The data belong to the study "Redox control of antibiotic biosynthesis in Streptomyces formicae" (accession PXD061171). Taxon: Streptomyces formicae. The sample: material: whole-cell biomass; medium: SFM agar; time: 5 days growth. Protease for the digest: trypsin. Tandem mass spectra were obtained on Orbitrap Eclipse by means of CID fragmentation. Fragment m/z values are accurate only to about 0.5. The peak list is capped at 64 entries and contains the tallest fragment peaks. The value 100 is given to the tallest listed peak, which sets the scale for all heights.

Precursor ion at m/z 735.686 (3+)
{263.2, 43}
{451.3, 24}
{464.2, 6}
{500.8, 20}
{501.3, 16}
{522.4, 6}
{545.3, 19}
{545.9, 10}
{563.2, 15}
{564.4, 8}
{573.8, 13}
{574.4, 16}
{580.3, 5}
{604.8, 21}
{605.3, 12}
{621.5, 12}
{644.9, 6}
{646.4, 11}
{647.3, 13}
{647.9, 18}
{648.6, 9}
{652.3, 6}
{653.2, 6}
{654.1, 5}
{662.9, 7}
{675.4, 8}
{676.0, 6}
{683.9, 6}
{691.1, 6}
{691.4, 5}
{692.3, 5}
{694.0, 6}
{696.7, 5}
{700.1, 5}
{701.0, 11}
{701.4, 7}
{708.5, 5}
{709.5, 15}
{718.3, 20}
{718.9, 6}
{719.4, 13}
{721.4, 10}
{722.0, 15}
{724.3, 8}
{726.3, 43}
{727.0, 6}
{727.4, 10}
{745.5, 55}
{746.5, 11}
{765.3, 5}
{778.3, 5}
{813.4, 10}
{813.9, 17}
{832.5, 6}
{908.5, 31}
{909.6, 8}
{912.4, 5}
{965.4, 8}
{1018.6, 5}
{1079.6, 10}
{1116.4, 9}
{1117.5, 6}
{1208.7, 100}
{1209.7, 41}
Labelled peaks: 580.3 (y5); 765.3 (y7); 912.4 (y8); 1116.4 (y10); 832.5 (b5); 1018.6 (b7); 545.3 (b8++); 573.8 (b9++); 647.3 (b10++); 721.4 (b11++); 813.4 (b13++); 563.2 (y5-NH3); 701.4 (b4-H2O); 691.4 (a4); 1117.5 (y10 isotope)
Proposed peptide: (+304.21)-AVEDISVAGFFNAGQDC(+57.02)T (90%)
Mods: a TMTpro tag on the N-terminus and carbamidomethylation on C17
Molecular formula: C89[13C]7H146N22[15N]2O33S
Monoisotopic mass: 2204.0380 Da
Matched intensity: 15%
Bonds covered: 7 of 17
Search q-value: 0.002
Precursor neutral mass: 2204.036 Da
Cleavage: one end was not made by the enzyme